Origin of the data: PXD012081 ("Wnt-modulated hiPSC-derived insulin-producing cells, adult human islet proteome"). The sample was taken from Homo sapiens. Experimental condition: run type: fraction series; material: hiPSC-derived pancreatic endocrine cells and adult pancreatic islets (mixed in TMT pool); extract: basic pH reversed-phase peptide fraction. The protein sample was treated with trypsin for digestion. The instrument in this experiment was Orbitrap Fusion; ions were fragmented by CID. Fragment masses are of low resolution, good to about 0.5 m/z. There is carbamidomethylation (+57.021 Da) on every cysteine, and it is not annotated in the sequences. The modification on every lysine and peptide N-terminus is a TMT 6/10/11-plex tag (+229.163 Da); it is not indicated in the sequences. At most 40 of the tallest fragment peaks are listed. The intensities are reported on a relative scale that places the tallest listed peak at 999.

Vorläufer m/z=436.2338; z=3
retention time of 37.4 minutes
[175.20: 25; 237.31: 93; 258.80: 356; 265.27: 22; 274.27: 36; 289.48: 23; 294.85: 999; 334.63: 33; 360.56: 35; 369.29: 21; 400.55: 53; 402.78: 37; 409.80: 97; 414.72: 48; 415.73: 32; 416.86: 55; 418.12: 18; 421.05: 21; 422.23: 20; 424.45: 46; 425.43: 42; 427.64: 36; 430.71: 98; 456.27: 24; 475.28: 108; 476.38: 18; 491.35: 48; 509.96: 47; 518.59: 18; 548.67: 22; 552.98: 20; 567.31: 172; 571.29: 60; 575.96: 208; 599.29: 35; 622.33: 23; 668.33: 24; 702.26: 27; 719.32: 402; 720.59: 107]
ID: SRDPFWNR
Assignment confidence: high, 99%
Modified residues: only the fixed ones
Chemical formula: C56[13C]4H88N17[15N]O15
Calculated monoisotopic mass: 1305.6781 Da
Intensity explained: 51%
Cleavages seen: 6 of 7
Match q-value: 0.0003
From protein: Nuclear pore complex protein Nup155 (NUP155, O75694)
Neutral mass: 1305.680 Da
Order not shown by the fragments: S1-R2
Matched peaks:
294.85	b3++
719.32	y5
475.28	y3
237.31	b2++
571.29	b3-NH3
416.86	b5++
509.96	b6++
175.20	y1
456.27	b2-NH3
622.33	y4
476.38	y3 isotope